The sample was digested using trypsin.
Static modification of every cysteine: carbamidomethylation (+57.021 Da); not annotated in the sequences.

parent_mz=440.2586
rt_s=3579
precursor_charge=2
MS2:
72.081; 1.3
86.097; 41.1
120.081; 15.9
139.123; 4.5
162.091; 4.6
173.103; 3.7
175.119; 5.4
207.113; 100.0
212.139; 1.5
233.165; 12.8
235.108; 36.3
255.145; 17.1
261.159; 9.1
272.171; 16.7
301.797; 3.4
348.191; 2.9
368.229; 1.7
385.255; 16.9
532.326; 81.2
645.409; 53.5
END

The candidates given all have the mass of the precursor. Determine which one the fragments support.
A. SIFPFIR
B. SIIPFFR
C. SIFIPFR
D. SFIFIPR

Answer: D
A count of matched b and y ions gives 3 for A, 1 for B, 3 for C and 7 for D.

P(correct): 99%
Peak annotations: 86.10 is imm L/I | 120.08 is imm F | 175.12 is y1 | 207.11 is a2 | 233.17 is int FI-CO | 235.11 is b2 | 255.15 is y2-NH3 | 261.16 is int FI | 272.17 is y2 | 348.19 is b3 | 368.23 is y3-NH3 | 385.26 is y3 | 532.33 is y4 | 645.41 is y5